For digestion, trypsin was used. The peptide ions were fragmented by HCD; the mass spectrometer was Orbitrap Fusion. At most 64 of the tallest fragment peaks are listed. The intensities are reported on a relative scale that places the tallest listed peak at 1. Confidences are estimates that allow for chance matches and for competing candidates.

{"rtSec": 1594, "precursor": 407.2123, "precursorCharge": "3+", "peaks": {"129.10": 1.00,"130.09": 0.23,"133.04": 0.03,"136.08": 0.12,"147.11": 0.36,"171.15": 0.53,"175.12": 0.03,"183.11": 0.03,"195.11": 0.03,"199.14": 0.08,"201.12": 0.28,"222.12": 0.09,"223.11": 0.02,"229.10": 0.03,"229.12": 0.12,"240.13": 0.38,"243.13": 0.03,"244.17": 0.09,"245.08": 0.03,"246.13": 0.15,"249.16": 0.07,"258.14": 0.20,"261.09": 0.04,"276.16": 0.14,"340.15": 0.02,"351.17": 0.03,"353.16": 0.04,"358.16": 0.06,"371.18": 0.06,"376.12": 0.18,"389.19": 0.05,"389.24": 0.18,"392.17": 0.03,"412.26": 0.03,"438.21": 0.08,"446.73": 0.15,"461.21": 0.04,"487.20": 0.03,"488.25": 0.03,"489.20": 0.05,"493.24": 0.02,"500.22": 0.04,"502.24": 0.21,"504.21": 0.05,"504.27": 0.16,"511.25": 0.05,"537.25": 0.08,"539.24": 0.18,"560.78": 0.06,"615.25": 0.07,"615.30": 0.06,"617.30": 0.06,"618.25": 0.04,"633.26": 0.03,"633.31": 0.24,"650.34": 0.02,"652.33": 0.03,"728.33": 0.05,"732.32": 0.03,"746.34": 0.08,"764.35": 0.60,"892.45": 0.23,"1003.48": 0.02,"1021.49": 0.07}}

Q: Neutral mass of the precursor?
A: The m/z less the proton mass (1.00728), all multiplied by 3, is 1218.615 Da.

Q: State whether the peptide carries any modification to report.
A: No, none to report.

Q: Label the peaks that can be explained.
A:
147.11 y1+
276.16 y2+
389.24 y3+
504.27 y4+
633.31 y5+
764.35 y6+
892.45 y7+
446.73 y7++
1021.49 y8+
511.25 y8++
560.78 y9++
199.14 b2+
129.10 y1-H2O+
130.09 y1-NH3+
258.14 y2-H2O+
615.30 y5-H2O+
746.34 y6-H2O+
438.21 y7-NH3++
1003.48 y8-H2O+
502.24 y8-H2O++
171.15 a2+
201.12 internal VE-CO
229.12 internal VE
243.13 internal LE
245.08 internal ED
261.09 internal ME
340.15 internal EDL-H2O
358.16 internal EDL
371.18 internal EKM-H2O
376.12 internal MED
389.19 internal EKM
487.20 internal EDLE
488.25 internal VEKM
489.20 internal MEDL
504.21 internal KMED

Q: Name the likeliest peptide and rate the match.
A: VVEKMEDLEK (prob. 99%)

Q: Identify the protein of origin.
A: Biotin carboxylase (accC, A0A2D3W5Q5, Sulfurospirillum cavolei), residues 171 to 180 (other genes whose proteins hold it: 1).

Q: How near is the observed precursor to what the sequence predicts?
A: The m/z calculates to 407.2128, so the error is -1.2 ppm.

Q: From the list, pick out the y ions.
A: y1, y2, y3, y4, y5, y6, y7, y8 and y9.